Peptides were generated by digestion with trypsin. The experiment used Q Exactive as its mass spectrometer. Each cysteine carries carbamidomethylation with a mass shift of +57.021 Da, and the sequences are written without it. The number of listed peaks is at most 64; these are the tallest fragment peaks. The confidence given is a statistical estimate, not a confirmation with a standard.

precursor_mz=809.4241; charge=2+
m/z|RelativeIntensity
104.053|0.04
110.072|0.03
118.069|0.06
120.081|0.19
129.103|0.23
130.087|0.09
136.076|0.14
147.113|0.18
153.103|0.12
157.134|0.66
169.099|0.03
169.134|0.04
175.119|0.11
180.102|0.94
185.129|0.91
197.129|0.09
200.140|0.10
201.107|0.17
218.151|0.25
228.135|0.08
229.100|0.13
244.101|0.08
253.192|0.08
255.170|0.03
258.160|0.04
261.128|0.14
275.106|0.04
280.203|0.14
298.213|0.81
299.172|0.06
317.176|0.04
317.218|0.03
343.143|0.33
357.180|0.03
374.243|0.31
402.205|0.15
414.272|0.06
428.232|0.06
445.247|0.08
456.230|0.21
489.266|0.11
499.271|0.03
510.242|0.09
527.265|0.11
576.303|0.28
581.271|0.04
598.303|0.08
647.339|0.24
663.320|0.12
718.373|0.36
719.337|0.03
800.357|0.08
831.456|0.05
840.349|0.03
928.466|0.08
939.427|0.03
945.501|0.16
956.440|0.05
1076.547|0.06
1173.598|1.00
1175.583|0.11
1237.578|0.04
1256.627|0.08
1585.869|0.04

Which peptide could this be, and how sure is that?
AILM[+15.9949]PMNLAASDGVAK
Confidence in the match: high, 99%

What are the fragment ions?
1173.60 y12
185.13 b2
298.21 b3
157.13 a2
718.37 y8
343.14 internal-PMN
374.24 y4
576.30 y6
218.15 y2
647.34 y7
129.10 y1-H2O
456.23 internal-PMNL
147.11 y1
201.11 internal-PM-CO
945.50 y10
261.13 internal-LM[+15.9949]
280.20 b3-H2O
229.10 internal-PM
489.27 y5
527.27 internal-PMNLA
200.14 y2-H2O
130.09 y1-NH3
1256.63 y13-CH4SO
445.25 b4
598.30 internal-PMNLAA
928.47 y10-NH3
228.14 internal-NL
299.17 internal-NLA
1076.55 y11
831.46 y9
104.05 immonium M
317.22 y3

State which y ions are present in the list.
y1, y2, y3, y4, y5, y6, y7, y8, y9, y10, y11 and y12.

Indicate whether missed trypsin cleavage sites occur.
There are none.

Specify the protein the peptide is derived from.
4Fe-4S ferredoxin-type domain-containing protein (HMPREF9195_02062, A0AA87TFS3, Treponema medium), residues 864 to 879.